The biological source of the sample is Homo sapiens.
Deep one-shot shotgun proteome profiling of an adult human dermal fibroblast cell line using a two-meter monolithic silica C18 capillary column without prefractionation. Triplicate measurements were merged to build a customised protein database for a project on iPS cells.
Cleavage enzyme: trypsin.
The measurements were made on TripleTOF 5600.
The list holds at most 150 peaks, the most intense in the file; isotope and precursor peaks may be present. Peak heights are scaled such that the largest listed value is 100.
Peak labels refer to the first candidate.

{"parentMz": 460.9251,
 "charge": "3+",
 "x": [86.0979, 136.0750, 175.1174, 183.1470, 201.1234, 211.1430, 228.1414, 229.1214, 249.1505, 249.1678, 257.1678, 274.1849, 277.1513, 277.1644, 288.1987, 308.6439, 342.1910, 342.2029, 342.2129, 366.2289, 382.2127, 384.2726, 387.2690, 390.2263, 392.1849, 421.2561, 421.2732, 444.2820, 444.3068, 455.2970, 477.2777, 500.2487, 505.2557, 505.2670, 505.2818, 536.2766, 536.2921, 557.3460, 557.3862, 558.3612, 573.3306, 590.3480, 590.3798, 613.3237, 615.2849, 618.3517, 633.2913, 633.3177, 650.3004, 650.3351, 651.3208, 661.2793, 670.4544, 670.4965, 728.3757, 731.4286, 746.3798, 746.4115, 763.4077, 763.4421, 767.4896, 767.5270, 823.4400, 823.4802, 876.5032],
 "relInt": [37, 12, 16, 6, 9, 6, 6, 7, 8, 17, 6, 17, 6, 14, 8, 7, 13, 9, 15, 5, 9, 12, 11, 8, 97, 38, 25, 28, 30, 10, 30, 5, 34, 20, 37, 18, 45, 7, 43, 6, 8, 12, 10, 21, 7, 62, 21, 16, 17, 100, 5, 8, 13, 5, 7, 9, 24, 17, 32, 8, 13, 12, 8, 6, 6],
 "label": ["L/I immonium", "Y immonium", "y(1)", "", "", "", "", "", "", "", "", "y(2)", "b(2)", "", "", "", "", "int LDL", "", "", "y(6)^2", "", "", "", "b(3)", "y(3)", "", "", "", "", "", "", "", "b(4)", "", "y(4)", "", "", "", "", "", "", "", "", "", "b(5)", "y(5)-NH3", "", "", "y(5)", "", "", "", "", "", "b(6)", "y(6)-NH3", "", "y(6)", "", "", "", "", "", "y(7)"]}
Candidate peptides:
1) YLDLILNDFVR	99%
Mods: none | Mass error: +6.2 ppm | Bonds covered: 9 of 10 | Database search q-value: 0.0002 | Protein match: Lysine--tRNA ligase (KARS1, Q15046) | Species: Homo sapiens | Residues whose order the peaks leave open: Y1-L2